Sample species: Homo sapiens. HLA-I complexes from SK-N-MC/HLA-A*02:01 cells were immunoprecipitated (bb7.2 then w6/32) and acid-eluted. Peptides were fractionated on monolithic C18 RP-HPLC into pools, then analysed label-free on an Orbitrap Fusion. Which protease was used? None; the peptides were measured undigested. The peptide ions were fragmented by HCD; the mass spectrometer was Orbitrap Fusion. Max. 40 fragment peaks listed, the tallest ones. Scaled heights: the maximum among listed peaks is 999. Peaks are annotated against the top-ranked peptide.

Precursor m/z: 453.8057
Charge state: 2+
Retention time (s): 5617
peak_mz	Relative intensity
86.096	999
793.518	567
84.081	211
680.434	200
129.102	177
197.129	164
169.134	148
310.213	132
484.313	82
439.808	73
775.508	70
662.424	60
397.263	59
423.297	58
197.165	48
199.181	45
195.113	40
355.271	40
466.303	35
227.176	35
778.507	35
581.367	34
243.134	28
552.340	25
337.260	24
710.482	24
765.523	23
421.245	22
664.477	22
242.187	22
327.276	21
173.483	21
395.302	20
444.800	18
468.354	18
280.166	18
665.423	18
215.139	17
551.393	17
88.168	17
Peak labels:
86.096 imm L/I
169.134 a2
197.129 b2
199.181 LL-28 internal
227.176 LL internal
310.213 b3
395.302 a4
423.297 b4
444.800 precursor-18^2
484.313 y5
710.482 y7
775.508 b8
Leading candidate: PVLLLPAAL 0.90
Modified residues: none; Molecular formula: C45H79N9O10; Calculated monoisotopic mass: 905.5950 Da; Matched intensity: 49%; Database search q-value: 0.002; Protein: Protein InSETG-4 (InSet4-G, C0HMD7); Species: Homo sapiens; Observed mass: 905.597 Da; Order taken from the database: P1-V2, L5-A8